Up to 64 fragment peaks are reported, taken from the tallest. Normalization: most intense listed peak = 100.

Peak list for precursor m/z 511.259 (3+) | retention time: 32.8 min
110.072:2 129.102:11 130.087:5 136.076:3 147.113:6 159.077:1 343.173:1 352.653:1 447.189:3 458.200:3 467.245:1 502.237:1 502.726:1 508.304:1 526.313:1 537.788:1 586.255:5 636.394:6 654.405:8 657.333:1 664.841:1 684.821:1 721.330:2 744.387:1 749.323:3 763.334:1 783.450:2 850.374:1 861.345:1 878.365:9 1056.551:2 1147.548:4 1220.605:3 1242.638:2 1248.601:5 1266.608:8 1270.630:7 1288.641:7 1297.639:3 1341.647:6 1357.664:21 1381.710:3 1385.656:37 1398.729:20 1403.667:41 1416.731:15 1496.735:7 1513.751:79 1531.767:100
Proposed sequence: DARDQYEIRTHK
Chance of being right: 0.99
Alternative assignments: -
Mods: none
Formula: C64H102N22O22
Calculated monoisotopic mass: 1530.7539 Da
Intensity explained: 61%
Cleavages seen: 9 of 11
Observed mass: 1530.755 Da
Peak annotations: 110.072 imm(H) | 129.102 y1-H2O | 130.087 y1-NH3 | 136.076 imm(Y) | 147.113 y1 | 159.077 a2 | 343.173 b3 | 458.200 b4 | 537.788 y8(2+) | 586.255 b5 | 636.394 y5-H2O | 654.405 y5 | 664.841 y10-NH3(2+) | 684.821 b11-NH3(2+) | 721.330 a6 | 749.323 b6 | 783.450 y6 | 850.374 a7 | 861.345 b7-NH3 | 878.365 b7 | 1056.551 y8-H2O | 1147.548 b9 | 1220.605 a10 | 1248.601 b10 | 1357.664 a11 | 1385.656 b11 | 1398.729 y11-H2O | 1416.731 y11 | 1531.767 prec

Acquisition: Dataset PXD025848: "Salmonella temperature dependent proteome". Sample species: Salmonella enterica subsp. enterica serovar Typhimurium str. 14028S. Digestion: trypsin. MS instrument: Q Exactive.